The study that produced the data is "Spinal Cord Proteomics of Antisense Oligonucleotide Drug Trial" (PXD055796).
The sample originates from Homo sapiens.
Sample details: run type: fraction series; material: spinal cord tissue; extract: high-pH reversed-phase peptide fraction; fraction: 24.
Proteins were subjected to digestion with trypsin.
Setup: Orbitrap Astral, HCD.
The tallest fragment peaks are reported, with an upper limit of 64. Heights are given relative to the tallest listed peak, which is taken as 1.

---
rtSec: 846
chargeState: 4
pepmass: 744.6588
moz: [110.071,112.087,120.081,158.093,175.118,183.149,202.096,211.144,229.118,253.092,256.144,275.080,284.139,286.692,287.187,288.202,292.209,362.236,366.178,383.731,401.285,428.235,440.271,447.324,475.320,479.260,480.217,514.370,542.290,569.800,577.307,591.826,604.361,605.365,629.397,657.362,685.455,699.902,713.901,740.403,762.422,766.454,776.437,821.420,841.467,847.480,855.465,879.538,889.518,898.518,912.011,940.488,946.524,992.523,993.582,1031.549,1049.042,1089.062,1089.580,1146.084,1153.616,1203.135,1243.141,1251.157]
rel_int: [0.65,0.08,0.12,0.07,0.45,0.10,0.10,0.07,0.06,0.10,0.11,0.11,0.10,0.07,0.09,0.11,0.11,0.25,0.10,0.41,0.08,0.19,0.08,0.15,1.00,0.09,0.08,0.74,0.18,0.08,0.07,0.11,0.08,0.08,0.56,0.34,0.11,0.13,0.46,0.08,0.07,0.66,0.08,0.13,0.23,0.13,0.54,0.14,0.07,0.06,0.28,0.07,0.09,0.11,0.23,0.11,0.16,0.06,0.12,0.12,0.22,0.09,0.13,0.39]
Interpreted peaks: 475.320 b2 | 514.370 y4 | 766.454 y6 | 110.071 imm. H | 629.397 y5 | 855.465 b12++ | 713.901 b10++ | 175.118 y1 | 383.731 y6++ | 1251.157 y20++ | 657.362 b9++ | 912.011 b13++ | 362.236 b1 | 993.582 y8 | 1153.616 y9 | 1049.042 b15++ | 447.324 a2 | 879.538 y7 | 821.420 b18+++ | 1146.084 y18++ | 288.202 y2 | 1031.549 y16++ | 685.455 b4 | 256.144 int PW-CO | 275.080 int C[Carbamidomethyl]N | 183.149 int IP-CO | 366.178 int LHD | 253.092 int HD | 284.139 int PW | 479.260 int LHDI | 740.403 p-NH3++++ | 112.087 imm. R-NH3 | 401.285 y3 | 480.217 int NLHD | 440.271 y7++ | 577.307 y9++ | 211.144 int IP | 158.093 y1-NH3 | 762.422 b11++ | 1089.062 y17++ | 229.118 int DI
First choice: [TMTpro]-GIPLNDQDRIPWLC[Carbamidomethyl]NLHDILLR
ID confidence: confident
Error: -2.5 ppm | Intensity explained: 80% | Cleavages seen: 18 of 21 | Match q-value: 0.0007 | From protein: Probable gluconokinase (IDNK, Q5T6J7) | Neutral mass: 2974.606 Da | Residues whose order the peaks leave open: P3-L4, Q7-R9